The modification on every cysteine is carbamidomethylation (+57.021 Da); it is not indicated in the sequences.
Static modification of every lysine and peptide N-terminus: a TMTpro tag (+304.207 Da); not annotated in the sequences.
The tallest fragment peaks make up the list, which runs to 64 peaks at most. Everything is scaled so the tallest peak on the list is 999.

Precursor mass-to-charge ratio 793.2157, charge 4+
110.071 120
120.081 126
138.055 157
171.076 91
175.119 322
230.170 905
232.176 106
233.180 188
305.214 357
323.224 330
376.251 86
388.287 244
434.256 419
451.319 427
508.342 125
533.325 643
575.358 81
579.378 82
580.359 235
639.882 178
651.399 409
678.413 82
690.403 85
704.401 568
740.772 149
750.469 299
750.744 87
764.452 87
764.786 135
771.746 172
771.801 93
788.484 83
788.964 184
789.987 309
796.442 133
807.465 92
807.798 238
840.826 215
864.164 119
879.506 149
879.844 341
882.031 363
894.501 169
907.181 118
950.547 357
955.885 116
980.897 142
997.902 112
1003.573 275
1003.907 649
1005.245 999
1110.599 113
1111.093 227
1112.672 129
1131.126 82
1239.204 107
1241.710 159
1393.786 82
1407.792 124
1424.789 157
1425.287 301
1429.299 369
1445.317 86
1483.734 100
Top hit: EVPSKEEPSPVKAEVAEK (prob. 99%)
Modifications: only the fixed ones; Elemental formula: C117[13C]28H241N25[15N]8O43; Calculated monoisotopic mass: 3168.8388 Da; Precursor mass error: -1.6 ppm; Intensity explained: 46%; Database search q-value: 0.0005; Protein: Microtubule-associated protein 1B (MAP1B, P46821); Taxon: Homo sapiens
Annotated peaks: y1 451.319, y2 580.359, y3 651.399, y4 750.469, y5 879.506, y6 950.547, y9²⁺ 789.987, y11²⁺ 882.031, y16³⁺ 879.844, b1 434.256, b2 533.325, b5²⁺ 575.358, b6²⁺ 639.882, b7 1407.792, b7²⁺ 704.401, b9²⁺ 796.442, b11²⁺ 894.501, b12³⁺ 740.772, b13³⁺ 764.452, b14³⁺ 807.465, b16³⁺ 864.164, b17³⁺ 907.181, precursor-NH3⁴⁺ 788.964, intact tag 305.214, b13³⁺ iso1 764.786, b14³⁺ iso1 807.798

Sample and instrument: The biological source of the sample is Homo sapiens. Protein cleavage by trypsin. Instrument: Orbitrap Exploris 480, HCD.